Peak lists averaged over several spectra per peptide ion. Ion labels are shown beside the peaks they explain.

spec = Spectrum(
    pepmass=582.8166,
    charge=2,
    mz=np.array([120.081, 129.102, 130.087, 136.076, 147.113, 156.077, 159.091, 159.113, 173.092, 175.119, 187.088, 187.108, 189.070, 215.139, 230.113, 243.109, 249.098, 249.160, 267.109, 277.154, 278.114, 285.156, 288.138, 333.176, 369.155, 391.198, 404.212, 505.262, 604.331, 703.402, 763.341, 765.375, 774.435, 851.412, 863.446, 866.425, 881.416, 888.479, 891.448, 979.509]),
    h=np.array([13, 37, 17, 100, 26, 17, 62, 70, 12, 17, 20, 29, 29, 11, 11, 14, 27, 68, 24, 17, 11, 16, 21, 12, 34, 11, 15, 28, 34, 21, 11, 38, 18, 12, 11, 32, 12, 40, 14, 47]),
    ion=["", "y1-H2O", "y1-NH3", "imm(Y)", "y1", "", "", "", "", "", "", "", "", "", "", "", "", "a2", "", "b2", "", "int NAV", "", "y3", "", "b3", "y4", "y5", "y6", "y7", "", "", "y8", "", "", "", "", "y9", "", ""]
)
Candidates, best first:
* LYNAVVTAADK: 0.99
Mods: none
Chemical formula: C52H85N13O17
Theoretical neutral mass: 1163.6186 Da
Share of listed intensity explained: 43%
Residues whose order the peaks leave open: L1-Y2, A9-D10

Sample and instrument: Taxonomy: Escherichia coli. How were the ions fragmented? By HCD.